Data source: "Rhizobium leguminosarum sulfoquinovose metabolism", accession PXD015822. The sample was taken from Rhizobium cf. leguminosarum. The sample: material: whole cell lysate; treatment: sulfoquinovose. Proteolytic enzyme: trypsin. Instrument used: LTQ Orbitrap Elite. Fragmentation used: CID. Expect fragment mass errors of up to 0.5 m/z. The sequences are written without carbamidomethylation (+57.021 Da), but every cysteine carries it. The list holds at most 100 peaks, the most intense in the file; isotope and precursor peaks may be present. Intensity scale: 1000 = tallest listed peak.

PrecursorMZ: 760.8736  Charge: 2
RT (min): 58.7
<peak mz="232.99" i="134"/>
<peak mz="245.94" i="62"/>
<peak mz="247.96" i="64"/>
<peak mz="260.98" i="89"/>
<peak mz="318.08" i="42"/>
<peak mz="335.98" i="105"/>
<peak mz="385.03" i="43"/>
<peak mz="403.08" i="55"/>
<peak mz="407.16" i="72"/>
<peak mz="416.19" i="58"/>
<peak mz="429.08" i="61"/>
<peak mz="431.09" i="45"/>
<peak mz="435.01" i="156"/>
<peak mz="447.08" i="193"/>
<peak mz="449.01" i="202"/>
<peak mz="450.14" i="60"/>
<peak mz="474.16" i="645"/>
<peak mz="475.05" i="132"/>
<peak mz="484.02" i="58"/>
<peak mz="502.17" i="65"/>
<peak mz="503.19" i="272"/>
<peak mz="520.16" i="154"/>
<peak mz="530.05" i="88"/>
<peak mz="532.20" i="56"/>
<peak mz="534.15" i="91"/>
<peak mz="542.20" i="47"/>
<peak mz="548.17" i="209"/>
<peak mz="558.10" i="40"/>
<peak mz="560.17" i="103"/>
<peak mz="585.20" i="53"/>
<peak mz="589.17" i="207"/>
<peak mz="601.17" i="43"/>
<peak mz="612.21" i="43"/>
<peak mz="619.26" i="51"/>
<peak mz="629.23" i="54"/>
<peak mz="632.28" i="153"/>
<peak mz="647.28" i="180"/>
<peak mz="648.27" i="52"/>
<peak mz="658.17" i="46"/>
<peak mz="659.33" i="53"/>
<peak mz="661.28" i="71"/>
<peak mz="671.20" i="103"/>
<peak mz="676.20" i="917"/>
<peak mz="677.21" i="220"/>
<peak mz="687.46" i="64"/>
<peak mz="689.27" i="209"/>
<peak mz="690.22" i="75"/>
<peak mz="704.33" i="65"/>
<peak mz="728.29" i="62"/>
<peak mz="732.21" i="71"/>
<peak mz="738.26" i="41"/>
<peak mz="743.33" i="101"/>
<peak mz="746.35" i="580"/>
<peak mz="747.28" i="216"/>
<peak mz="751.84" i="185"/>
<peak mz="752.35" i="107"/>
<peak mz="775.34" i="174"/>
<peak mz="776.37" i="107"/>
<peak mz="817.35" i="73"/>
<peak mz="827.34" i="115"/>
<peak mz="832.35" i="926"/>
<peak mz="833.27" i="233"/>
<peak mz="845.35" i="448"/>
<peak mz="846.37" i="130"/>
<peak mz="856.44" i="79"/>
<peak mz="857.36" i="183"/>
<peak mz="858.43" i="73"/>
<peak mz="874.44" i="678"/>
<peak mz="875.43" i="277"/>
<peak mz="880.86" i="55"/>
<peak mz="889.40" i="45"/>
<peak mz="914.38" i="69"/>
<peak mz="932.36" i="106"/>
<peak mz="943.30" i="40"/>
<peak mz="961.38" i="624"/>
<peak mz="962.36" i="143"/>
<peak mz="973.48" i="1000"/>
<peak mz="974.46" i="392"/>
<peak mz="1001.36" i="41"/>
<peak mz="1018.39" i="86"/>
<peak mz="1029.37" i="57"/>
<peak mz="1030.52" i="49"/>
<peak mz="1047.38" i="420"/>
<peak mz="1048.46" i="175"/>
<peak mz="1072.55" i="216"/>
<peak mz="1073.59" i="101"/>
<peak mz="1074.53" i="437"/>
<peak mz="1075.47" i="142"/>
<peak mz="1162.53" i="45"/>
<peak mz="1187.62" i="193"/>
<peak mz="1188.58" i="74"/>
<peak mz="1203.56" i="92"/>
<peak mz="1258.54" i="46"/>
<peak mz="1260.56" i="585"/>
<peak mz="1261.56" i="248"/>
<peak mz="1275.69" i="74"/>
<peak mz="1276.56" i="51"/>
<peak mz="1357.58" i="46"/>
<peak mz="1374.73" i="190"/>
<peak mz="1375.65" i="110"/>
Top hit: FIGELEGVSDPETK
Confidence: 99%
Alternative assignments: none found
Modifications: none
Molecular formula: C67H105N15O25
Calculated mass: 1519.7406 Da
Precursor error: -5.2 ppm
Matched intensity: 58%
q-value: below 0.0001
Measured neutral mass: 1519.733 Da
Marked peaks:
832.35 → y8
676.20 → y6
474.16 → y4
961.38 → y9
1260.56 → y12
746.35 → b7
845.35 → b8
1074.53 → y10
1047.38 → b10
1261.56 → y12 iso1
833.27 → y8 iso1
677.21 → y6 iso1
747.28 → b7 iso1
689.27 → b6
589.17 → y5
447.08 → b4
751.84 → prec-H2O²⁺
1048.46 → b10 iso1
775.34 → y7
962.36 → y9 iso1
1075.47 → y10 iso1
232.99 → a2
475.05 → y4 iso1
846.37 → b8 iso1
827.34 → b8-H2O
776.37 → y7 iso1
932.36 → b9
560.17 → b5
671.20 → b6-H2O
1203.56 → y11
260.98 → b2
690.22 → b6 iso1
817.35 → a8
661.28 → a6
914.38 → b9-H2O
687.46 → y13²⁺
247.96 → y2
728.29 → b7-H2O
429.08 → b4-H2O
1029.37 → b10-H2O
532.20 → a5
542.20 → b5-H2O
658.17 → y6-H2O
318.08 → b3
943.30 → y9-H2O